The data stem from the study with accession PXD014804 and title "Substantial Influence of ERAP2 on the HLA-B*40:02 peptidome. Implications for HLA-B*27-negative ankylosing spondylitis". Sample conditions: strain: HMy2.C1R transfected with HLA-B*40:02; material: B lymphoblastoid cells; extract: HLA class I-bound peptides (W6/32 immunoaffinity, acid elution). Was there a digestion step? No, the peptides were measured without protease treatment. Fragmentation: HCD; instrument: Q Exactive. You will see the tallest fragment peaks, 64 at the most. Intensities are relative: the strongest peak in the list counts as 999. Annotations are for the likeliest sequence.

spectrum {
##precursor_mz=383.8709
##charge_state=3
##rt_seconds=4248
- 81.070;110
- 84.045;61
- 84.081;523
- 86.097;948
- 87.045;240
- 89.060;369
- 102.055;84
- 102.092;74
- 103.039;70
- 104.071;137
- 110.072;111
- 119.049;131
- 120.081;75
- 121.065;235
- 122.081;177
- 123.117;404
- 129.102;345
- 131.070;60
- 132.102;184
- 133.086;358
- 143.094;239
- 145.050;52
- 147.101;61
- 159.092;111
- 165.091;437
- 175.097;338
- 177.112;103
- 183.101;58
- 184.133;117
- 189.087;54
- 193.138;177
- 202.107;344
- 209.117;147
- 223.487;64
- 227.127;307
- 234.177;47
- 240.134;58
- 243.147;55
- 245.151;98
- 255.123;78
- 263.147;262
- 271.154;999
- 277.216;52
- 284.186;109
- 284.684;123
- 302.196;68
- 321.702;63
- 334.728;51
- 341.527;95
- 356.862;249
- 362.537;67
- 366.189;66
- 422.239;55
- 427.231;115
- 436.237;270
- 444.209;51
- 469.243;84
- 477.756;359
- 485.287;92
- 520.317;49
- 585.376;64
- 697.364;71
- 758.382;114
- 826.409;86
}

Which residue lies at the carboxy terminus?
Leucine or isoleucine, symbol L/I.

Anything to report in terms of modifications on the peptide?
Yes, this peptide carries oxidation on M8.

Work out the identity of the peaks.
imm. L/I 86.097, imm. K-NH3 84.081, b7^2 436.237, b2-NH3^2 121.065, y1 132.102, b7-H2O^2 427.231, b6 758.382, imm. W 159.092, imm. E 102.055, prec-CH4SO^3 362.537, imm. E-H2O 84.045, b2-H2O 240.134, b4 444.209, y4 520.317

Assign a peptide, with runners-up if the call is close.
- KEGEWKIM(ox)L - almost certain